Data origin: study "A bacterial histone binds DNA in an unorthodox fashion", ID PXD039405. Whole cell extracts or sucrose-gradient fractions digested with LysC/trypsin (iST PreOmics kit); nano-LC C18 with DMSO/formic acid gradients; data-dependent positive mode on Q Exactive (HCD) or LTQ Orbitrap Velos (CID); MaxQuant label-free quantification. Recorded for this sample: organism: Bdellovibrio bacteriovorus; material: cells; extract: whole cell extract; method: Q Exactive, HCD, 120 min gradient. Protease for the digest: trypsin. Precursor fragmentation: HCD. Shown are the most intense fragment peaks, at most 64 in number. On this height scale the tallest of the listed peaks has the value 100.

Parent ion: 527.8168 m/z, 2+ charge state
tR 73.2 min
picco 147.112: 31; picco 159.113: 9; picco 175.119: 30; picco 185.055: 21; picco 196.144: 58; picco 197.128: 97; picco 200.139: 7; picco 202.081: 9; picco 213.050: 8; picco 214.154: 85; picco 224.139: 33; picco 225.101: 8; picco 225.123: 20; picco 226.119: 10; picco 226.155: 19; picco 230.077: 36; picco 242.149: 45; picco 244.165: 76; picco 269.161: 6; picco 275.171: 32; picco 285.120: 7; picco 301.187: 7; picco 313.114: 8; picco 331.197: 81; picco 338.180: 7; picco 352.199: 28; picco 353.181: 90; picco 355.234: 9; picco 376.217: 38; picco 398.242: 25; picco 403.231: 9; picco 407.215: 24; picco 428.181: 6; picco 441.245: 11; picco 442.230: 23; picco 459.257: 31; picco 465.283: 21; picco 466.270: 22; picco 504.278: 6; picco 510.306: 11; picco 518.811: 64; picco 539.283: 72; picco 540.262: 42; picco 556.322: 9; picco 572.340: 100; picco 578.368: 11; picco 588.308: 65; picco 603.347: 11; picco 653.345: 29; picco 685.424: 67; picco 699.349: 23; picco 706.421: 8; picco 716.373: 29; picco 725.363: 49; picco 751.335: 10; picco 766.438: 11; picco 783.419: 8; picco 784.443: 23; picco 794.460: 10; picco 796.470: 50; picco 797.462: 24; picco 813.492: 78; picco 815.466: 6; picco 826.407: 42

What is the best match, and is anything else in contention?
{"QIQILQSPK": "99%"}

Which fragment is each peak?
- 147.11: y1
- 244.17: y2
- 331.20: y3
- 459.26: y4
- 572.34: y5
- 685.42: y6
- 813.49: y7
- 242.15: b2
- 226.16: y2-H2O
- 441.25: y4-H2O
- 442.23: y4-NH3
- 398.24: y7-H2O^2
- 224.14: b2-H2O
- 225.12: b2-NH3
- 352.20: b3-H2O
- 353.18: b3-NH3
- 465.28: b4-H2O
- 466.27: b4-NH3
- 578.37: b5-H2O
- 706.42: b6-H2O
- 214.15: a2
- 518.81: p-H2O^2
- 355.23: internal IQI

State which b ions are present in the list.
b2.

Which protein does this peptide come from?
Transcriptional regulator (B9G79_06340, A0A1Z3N6U6, Bdellovibrio bacteriovorus), residues 206 to 214.

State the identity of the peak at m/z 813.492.
Peak at m/z 813.492, assigned y7: the last 7 residues (QILQSPK), charge 1+.

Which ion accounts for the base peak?
The m/z 572.340 peak is y5, meaning the last 5 residues (LQSPK), charge 1+.